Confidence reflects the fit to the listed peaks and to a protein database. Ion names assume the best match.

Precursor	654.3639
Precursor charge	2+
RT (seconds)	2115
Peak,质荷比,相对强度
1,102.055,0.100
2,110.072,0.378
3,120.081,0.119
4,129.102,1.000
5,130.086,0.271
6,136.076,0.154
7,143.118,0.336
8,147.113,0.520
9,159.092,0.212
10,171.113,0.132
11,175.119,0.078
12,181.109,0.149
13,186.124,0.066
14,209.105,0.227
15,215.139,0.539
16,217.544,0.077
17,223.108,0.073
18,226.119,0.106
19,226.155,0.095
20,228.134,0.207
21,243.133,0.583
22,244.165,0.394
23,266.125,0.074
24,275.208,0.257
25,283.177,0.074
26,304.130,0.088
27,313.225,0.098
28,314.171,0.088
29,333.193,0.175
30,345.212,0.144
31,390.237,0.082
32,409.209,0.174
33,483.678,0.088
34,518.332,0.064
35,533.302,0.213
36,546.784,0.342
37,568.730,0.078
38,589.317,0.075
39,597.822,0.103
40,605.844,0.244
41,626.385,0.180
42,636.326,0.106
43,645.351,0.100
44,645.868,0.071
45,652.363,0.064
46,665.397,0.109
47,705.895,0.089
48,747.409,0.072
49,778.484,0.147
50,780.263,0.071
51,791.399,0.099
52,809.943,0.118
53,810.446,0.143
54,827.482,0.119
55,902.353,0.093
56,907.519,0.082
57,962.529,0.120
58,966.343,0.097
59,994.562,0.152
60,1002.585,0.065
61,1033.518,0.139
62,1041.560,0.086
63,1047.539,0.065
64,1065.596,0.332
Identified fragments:
147.113 → y(1)
275.208 → y(2)
390.237 → y(3)
518.332 → y(4)
665.397 → y(5)
778.484 → y(6)
907.519 → y(7)
994.562 → y(8)
1065.596 → y(9)
533.302 → y(9)++
597.822 → y(10)++
243.133 → b(2)
314.171 → b(3)
1033.518 → b(9)
129.102 → y(1)-H2O
130.086 → y(1)-NH3
589.317 → y(10)-NH3++
215.139 → a(2)
645.351 → precursor-H2O++
102.055 → Imm-E
120.081 → Imm-F
Rank 1: LEASELFKDKK
Certainty: 99%
Lower-ranked matches: none close
Theoretical neutral mass: 1306.7133 Da
Error: -0.0 ppm
Share of listed intensity explained: 46%
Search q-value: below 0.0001
Protein: Unconventional myosin-Ib (Myo1b, P46735)
Position in protein: 913-923
Taxon: Mus musculus
Residues whose order the peaks leave open: none

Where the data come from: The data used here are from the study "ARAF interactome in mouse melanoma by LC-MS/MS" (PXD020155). The sample comes from Mus musculus. Conditions of this sample: strain: NRAS-mutated mouse melanoma cells; material: cultured melanoma cells; medium: HAM F-12 with 10% fetal bovine serum; extract: anti-ARAF immunoprecipitation, on-bead tryptic digest. The peptides result from digestion with trypsin. Fragmentation by HCD; spectra measured on Q Exactive HF-X.